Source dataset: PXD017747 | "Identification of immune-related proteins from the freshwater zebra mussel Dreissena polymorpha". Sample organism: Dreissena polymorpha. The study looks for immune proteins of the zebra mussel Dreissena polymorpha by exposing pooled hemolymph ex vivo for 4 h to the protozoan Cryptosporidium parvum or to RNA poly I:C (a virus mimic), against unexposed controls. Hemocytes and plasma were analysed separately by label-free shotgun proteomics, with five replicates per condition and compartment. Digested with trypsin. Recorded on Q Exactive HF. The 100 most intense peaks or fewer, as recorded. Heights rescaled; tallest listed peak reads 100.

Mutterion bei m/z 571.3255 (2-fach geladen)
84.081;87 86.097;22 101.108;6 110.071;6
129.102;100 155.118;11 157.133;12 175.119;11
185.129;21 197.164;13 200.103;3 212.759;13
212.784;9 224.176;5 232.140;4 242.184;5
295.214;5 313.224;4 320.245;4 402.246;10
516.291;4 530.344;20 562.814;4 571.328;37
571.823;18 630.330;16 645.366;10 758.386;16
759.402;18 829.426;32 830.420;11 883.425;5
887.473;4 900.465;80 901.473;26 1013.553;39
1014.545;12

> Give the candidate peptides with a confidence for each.
1) KLAAQNNGIGR, almost certain

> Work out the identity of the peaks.
y1: 175.119
y2: 232.140
y4: 402.246
y5: 516.291
y6: 630.330
y7: 758.386
y8: 829.426
y9: 900.465
y10: 1013.553
b2: 242.184
b3: 313.224
b2-H2O: 224.176
b3-H2O: 295.214
a1: 101.108
precursor-NH3(2+): 562.814
precursor(2+): 571.328
internal-LA-CO: 157.133
internal-LA: 185.129
internal-AQ: 200.103
K-NH3 immonium: 84.081
L/I immonium: 86.097
y9 isotope: 901.473

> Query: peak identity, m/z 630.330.
mz=630.330; ion=y6; description=the last 6 residues (NNGIGR), charge 1+

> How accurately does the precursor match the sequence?
Calculated m/z 571.3255 implies an error of +0.1 ppm.

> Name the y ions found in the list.
y1, y2, y4, y5, y6, y7, y8, y9 and y10.

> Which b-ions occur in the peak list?
b2 and b3.